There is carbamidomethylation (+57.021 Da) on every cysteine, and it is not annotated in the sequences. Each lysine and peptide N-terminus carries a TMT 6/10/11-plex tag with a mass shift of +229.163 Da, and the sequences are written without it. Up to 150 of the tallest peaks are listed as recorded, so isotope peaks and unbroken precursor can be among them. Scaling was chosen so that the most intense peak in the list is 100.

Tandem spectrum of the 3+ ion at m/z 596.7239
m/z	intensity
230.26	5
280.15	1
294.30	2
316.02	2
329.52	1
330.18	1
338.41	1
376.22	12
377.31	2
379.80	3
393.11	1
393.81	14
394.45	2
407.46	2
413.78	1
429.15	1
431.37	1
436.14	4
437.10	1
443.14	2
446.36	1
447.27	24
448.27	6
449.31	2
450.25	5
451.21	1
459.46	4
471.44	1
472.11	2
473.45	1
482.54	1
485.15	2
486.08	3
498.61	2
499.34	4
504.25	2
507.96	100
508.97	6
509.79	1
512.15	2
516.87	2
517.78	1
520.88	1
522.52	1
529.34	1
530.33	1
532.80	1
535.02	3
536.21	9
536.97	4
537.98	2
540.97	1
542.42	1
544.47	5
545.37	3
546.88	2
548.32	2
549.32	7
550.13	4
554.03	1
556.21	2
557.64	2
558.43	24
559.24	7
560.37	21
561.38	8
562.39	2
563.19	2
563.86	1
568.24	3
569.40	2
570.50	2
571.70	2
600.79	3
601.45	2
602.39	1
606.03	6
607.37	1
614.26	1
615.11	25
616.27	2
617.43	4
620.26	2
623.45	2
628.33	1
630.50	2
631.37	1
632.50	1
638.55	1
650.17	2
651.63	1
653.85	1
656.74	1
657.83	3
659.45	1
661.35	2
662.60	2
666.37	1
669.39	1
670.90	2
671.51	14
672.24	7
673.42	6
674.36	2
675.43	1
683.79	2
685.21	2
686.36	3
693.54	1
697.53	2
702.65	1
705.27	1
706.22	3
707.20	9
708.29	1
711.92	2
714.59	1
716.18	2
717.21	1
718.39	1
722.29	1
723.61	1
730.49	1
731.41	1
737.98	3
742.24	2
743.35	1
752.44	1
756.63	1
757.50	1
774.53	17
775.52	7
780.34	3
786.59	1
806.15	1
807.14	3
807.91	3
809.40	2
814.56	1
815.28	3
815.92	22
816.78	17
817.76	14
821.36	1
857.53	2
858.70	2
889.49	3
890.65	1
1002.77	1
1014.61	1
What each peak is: 376.22 = y1, 447.27 = y2, 560.37 = y3, 774.53 = y5, 889.49 = y6, 393.81 = b3(2+), 450.25 = b4(2+), 507.96 = b5(2+), 558.43 = b6(2+), 615.11 = b7(2+), 671.51 = b8(2+), 707.20 = b9(2+), 377.31 = y1 iso1, 448.27 = y2 iso1, 561.38 = y3 iso1, 775.52 = y5 iso1, 890.65 = y6 iso1
Ranking:
1) KAQLDTLLAK (99%)
Monoisotopic mass: 1787.1489 Da | Matched intensity: 48% | Cleavages seen: 7 of 9 | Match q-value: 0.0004 | Species: Pelagomonas calceolata

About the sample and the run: Biological source: Pelagomonas calceolata. Recorded for this sample: strain: CCMP1756; material: cells; medium: Aquil synthetic seawater; mixed conditions: iron replete, deplete and resupply at high and low light, day and night, plus pooled reference; fraction: 9. The peptides come from proteins digested with trypsin. Data were collected with CID fragmentation on LTQ Orbitrap Velos. Fragment tolerance: 0.5 m/z.